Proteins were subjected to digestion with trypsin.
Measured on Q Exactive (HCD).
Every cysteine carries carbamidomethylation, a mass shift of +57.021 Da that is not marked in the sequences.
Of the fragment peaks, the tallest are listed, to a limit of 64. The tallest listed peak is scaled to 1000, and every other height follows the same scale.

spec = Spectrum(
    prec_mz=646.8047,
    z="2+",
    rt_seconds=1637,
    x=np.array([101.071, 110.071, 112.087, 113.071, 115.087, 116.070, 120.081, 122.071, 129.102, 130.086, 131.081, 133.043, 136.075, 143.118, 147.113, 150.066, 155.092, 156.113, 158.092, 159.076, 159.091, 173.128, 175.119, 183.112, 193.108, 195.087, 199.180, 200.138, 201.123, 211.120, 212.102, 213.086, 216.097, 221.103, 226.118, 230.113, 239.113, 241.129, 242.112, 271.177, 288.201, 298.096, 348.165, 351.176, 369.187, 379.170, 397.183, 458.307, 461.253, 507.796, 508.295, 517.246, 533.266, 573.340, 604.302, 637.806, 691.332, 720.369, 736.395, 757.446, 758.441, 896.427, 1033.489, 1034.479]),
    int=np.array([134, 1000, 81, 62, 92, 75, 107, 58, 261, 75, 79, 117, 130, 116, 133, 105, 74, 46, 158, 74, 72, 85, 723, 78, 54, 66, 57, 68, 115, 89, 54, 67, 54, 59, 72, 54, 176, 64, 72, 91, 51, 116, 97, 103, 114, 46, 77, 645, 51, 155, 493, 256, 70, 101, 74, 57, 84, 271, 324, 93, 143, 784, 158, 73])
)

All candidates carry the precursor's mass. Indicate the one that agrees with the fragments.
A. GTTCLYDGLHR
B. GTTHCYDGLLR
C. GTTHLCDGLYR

Option: B; peptide: GTTHCYDGLLR.

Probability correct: 99%
Identified fragments: {"110.071": "Imm-H", "112.087": "Imm-R-NH3", "131.081": "a2+", "133.043": "Imm-C(cam)", "136.075": "Imm-Y", "158.092": "y1-NH3+", "159.076": "b2+", "175.119": "y1+", "211.120": "internal TH-CO", "221.103": "internal TH-H2O", "239.113": "internal TH", "242.112": "b3-H2O+", "271.177": "y2-NH3+", "288.201": "y2+", "298.096": "internal HC", "369.187": "a4+", "379.170": "b4-H2O+", "397.183": "b4+", "458.307": "y4+", "517.246": "y8++", "573.340": "y5+", "637.806": "prec-H2O++", "736.395": "y6+", "896.427": "y7+", "1033.489": "y8+"}